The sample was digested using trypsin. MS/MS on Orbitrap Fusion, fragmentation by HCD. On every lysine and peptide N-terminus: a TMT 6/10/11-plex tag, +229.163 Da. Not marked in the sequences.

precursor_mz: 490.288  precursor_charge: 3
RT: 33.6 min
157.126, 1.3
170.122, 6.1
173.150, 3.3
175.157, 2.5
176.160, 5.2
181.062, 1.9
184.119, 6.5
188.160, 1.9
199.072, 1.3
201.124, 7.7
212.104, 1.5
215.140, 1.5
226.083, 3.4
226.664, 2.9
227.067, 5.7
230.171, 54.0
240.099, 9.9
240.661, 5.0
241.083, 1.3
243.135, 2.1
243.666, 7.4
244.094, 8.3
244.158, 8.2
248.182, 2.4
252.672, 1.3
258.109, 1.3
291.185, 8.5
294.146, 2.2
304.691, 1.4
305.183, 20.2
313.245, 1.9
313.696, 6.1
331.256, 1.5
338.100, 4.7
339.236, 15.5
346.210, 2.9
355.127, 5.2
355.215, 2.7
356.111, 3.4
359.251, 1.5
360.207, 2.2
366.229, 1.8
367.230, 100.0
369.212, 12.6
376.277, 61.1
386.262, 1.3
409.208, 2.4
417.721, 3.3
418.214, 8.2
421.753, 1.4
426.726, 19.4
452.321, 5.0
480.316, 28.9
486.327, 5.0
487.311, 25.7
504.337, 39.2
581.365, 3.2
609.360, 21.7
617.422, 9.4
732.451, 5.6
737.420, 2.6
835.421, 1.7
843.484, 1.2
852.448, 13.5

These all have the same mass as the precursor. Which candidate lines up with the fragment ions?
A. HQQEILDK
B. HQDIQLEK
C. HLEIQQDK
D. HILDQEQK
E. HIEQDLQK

It's E: HIEQDLQK. Count of matched b and y ions: 3 for A, 3 for B, 7 for C, 7 for D and 15 for E.

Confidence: 99%
Peak identities: b1++ (184.119), int(IE-CO) (215.140), whole tag (230.171), int(EQ-H2O) (240.099), b2++ (240.661), int(IE) (243.135), int(QD) (244.094), y2-NH3++ (244.158), y2++ (252.672), int(EQ) (258.109), b3++ (305.183), a1 (339.236), y1-NH3 (359.251), b4-H2O++ (360.207), b1 (367.230), b4++ (369.212), y1 (376.277), b5-H2O++ (417.721), b5-NH3++ (418.214), y5-H2O++ (421.753), b5++ (426.726), a2 (452.321), b2 (480.316), y2-H2O (486.327), y2-NH3 (487.311), y2 (504.337), a3 (581.365), b3 (609.360), y3 (617.422), y4 (732.451), b4 (737.420), b5-NH3 (835.421), y5-NH3 (843.484), b5 (852.448)